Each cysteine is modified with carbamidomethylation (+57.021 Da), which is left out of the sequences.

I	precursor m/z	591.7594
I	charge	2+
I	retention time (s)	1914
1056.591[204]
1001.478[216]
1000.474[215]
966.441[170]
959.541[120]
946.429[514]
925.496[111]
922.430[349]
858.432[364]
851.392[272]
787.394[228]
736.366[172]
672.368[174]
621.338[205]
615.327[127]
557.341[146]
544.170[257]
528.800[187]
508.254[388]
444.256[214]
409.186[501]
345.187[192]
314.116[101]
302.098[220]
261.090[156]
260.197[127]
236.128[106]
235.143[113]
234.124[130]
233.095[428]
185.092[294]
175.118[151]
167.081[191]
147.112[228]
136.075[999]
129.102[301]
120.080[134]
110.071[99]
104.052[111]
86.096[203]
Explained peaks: 175.118 -> y1+, 409.186 -> y3+, 508.254 -> y4+, 621.338 -> y5+, 736.366 -> y6+, 851.392 -> y7+, 922.430 -> y8+, 261.090 -> b2+, 345.187 -> y3-CH4SO+, 444.256 -> y4-CH4SO+, 557.341 -> y5-CH4SO+, 672.368 -> y6-CH4SO+, 787.394 -> y7-CH4SO+, 858.432 -> y8-CH4SO+, 314.116 -> b3-H2O+, 544.170 -> b5-H2O+, 233.095 -> a2+, 302.098 -> internal ADD, 86.096 -> Imm-L/I, 104.052 -> Imm-M
Suggested sequence: EMADDLVSM(+15.99)R - very strong, 99%
Mods: oxidation on M9 | Precursor error: -1.2 ppm | Matched intensity: 51% | Bond coverage: 7 of 9 | Protein: Threonine--tRNA ligase (thrS, A0A1P8JL00) | Protein positions: 609-618 | Observed mass: 1181.504 Da | Stretches of unproven order: E1-M2, S8-M9

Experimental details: organism=Prevotella intermedia ATCC 25611 = DSM 20706. The sample: strain: ATCC 25611. Protease: trypsin. The peptides were measured on Orbitrap Fusion Lumos.